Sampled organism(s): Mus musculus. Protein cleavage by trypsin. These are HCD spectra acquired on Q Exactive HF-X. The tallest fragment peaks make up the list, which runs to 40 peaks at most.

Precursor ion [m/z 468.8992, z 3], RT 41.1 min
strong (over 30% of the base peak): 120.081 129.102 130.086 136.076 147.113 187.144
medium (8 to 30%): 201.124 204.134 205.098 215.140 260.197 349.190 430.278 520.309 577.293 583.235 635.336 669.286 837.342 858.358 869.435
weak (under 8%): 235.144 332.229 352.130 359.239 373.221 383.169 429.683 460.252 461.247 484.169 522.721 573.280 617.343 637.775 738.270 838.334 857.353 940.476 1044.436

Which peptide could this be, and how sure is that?
LM(ox)GFASFDSTKGK [99%]

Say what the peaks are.
y1 = 147.11, y2 = 204.13, y3 = 332.23, y5 = 520.31, y6 = 635.34, y8 = 869.44, y9 = 940.48, y1-H2O = 129.10, y1-NH3 = 130.09, int(M(ox)GF) = 352.13, immonium F = 120.08

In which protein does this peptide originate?
U4/U6.U5 small nuclear ribonucleoprotein 27 kDa protein (Snrnp27, Q8K194), residues 106 to 118.

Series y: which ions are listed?
y1, y2, y3, y5, y6, y8 and y9.

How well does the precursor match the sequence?
We calculate m/z 468.8991, so the error is +0.2 ppm.